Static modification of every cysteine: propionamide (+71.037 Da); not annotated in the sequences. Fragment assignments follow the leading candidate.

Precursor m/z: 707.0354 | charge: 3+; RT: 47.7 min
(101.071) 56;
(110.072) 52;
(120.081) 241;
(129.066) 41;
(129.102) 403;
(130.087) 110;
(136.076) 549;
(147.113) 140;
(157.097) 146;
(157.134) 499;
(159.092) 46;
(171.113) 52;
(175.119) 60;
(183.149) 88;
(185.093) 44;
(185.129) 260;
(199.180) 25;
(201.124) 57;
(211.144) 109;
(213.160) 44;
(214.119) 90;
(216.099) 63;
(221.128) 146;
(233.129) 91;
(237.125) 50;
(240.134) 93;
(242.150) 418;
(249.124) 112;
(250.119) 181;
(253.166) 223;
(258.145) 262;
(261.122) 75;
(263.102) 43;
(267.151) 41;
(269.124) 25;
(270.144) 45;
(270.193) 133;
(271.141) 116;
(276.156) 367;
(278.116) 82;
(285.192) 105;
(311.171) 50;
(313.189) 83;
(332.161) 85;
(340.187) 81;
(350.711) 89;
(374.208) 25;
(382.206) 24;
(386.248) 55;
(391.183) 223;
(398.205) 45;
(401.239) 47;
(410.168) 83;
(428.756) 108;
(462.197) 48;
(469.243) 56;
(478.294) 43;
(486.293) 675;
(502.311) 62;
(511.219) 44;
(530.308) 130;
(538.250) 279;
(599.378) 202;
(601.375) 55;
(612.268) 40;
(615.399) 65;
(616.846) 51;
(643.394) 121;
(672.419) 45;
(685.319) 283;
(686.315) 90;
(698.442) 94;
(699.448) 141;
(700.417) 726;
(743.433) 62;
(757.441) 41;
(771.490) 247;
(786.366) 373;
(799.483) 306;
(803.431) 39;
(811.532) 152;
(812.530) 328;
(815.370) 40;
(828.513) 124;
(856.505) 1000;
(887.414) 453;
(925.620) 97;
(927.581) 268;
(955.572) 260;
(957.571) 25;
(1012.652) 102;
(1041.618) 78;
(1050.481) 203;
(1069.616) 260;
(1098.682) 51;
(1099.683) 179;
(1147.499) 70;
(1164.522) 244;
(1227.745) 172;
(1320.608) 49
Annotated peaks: 120.081 -> Imm-F, 129.102 -> y1-H2O, 130.087 -> y1-NH3, 136.076 -> Imm-Y, 147.113 -> y1, 157.097 -> internal GV, 171.113 -> internal LG, 175.119 -> b3-H2O^2+, 214.119 -> internal VN, 221.128 -> internal TF-CO, 233.129 -> internal PY-CO, 249.124 -> internal TF, 250.119 -> internal NY-CO, 253.166 -> b2-NH3, 258.145 -> y2-H2O, 261.122 -> internal PY, 263.102 -> internal FD, 270.193 -> b2, 271.141 -> internal GVN, 276.156 -> y2, 278.116 -> internal NY, 350.711 -> b6^2+, 374.208 -> internal PYL, 391.183 -> y3, 410.168 -> internal FFD, 428.756 -> b8^2+, 478.294 -> b9^2+, 502.311 -> a4, 511.219 -> internal TFFD, 530.308 -> b4, 538.250 -> y4, 615.399 -> a5, 616.846 -> b11^2+, 643.394 -> b5, 672.419 -> a6, 685.319 -> y5, 700.417 -> b6, 771.490 -> a7, 786.366 -> y6, 799.483 -> b7, 828.513 -> a8, 856.505 -> b8, 887.414 -> y7, 927.581 -> a9, 955.572 -> b9, 1041.618 -> a10, 1050.481 -> y8, 1069.616 -> b10, 1147.499 -> y9-NH3, 1164.522 -> y9, 1320.608 -> y11
Candidate: LRPYLGVGVNYTTFFDEK (secure)
PTMs: none; Formula: C100H147N23O28; Explained intensity: 65%; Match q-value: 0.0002; Observed mass: 2118.084 Da; Order not shown by the fragments: L1-R2, P3-Y4
Probable co-eluting peptide: ALGASSILVLPIEK [z=2] - 185.129 -> b2, 242.150 -> b3, 313.189 -> b4, 486.293 -> y4, 599.378 -> y5, 698.442 -> y6, 811.532 -> y7, 1098.682 -> y10

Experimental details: The enzyme used for digestion was trypsin. Data acquired on Q Exactive.